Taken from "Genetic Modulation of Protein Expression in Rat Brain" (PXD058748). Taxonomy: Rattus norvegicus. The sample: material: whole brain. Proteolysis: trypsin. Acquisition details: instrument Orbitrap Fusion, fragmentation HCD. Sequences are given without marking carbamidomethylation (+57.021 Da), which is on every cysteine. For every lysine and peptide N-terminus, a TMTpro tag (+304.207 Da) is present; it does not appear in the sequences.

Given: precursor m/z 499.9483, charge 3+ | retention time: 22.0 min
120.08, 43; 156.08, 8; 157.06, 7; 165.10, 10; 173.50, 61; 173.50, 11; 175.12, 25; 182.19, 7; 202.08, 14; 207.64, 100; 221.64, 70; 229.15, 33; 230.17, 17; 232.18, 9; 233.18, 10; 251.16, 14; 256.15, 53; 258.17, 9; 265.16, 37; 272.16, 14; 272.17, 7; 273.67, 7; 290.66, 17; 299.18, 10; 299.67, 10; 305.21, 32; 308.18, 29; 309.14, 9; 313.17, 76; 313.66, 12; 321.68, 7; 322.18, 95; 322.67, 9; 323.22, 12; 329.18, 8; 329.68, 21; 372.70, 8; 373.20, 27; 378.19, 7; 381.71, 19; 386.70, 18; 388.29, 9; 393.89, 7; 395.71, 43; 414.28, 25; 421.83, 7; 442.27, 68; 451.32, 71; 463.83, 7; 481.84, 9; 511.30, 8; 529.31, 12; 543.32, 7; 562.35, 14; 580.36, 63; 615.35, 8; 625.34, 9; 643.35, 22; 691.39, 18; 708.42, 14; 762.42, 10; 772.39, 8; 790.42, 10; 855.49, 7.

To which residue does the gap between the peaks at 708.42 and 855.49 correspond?
The distance between the peaks is 147.07, which fits the residue mass of phenylalanine (F), 147.07.

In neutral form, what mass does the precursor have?
In daltons, 1496.823, from (m/z − 1.00728) × 3.

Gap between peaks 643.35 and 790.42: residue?
Subtraction gives 147.07, which matches the residue mass of phenylalanine (F) (147.07).

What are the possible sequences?
HSNFQEK (prob. 98%)

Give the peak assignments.
120.08 -> F immonium | 202.08 -> int. SN | 221.64 -> b1 2+ | 256.15 -> b2-H2O 2+ | 265.16 -> b2 2+ | 305.21 -> cleaved tag | 313.17 -> b3-H2O 2+ | 313.66 -> b3-NH3 2+ | 322.18 -> b3 2+ | 395.71 -> b4 2+ | 414.28 -> a1 | 442.27 -> b1 | 451.32 -> y1 | 511.30 -> b2-H2O | 529.31 -> b2 | 562.35 -> y2-H2O | 580.36 -> y2 | 615.35 -> a3 | 625.34 -> b3-H2O | 643.35 -> b3 | 691.39 -> y3-NH3 | 708.42 -> y3 | 762.42 -> a4 | 790.42 -> b4 | 855.49 -> y4

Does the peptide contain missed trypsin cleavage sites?
No missed sites.

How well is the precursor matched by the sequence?
Against the calculated m/z of 499.9484, the error is -0.1 ppm.

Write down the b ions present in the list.
b1, b2, b3 and b4.

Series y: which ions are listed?
y1, y2, y3 and y4.